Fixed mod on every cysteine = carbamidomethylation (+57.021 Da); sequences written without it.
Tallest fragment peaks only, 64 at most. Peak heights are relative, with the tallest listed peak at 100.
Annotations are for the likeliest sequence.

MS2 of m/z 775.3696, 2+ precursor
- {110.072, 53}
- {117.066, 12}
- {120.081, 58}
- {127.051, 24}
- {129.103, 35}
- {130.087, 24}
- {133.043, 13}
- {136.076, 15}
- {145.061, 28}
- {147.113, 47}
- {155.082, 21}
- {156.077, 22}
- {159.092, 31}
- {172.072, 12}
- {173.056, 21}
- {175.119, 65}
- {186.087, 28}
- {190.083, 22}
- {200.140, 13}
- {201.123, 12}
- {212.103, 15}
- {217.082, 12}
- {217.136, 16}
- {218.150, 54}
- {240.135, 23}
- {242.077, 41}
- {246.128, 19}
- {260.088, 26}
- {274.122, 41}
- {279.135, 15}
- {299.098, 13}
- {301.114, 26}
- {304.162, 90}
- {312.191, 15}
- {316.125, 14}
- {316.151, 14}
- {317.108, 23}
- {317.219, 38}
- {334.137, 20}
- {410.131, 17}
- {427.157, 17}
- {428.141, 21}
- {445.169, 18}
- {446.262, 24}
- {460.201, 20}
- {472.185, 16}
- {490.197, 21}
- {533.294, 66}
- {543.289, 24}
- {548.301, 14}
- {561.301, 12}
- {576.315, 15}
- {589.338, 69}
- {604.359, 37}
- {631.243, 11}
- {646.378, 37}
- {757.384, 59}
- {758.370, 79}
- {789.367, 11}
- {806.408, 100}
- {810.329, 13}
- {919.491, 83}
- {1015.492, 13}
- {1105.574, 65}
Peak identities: y1 = 147.113, y2 = 218.150, y3 = 317.219, y4 = 446.262, y5 = 533.294, y6 = 646.378, y7 = 806.408, y8 = 919.491, y9 = 1105.574, b2 = 145.061, b3 = 260.088, b4 = 317.108, b5 = 445.169, b6 = 631.243, y1-H2O = 129.103, y1-NH3 = 130.087, y2-H2O = 200.140, y2-NH3 = 201.123, b2-H2O = 127.051, b3-H2O = 242.077, b4-H2O = 299.098, b5-H2O = 427.157, b5-NH3 = 428.141, a2 = 117.066, internal DG = 173.056, internal GQ = 186.087, internal SE = 217.082, internal LC-CO = 246.128, internal LC = 274.122, internal DGQ = 301.114, internal SEV = 316.151, internal WLC = 460.201, internal CISE = 490.197, Imm-C(cam) = 133.043, Imm-W = 159.092
ID: GSDGQWLCISEVAK
Certainty: almost certain
Molecular formula: C66H104N18O23S
Calculated mass: 1548.7242 Da
Precursor error: +0.3 ppm
Intensity explained: 56%
Protein: Protein SEC13 homolog (LOC118275342, A0A2H1V4N6)
Position in protein: 287-300
Taxon: Spodoptera frugiperda
Termini: one end was not made by the enzyme

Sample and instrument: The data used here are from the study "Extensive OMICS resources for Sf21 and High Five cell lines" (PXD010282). Organisms in this study: Spodoptera frugiperda and Trichoplusia ni. Conditions of this sample: strain: Sf21; material: cells; extract: tryptic peptides, high pH reversed-phase prefractionated; method: MaxQuant Andromeda peak list, HCD FTMS. The digestion used trypsin. Processing: isotope clusters collapsed and converted to charge 1; other peaks left as measured.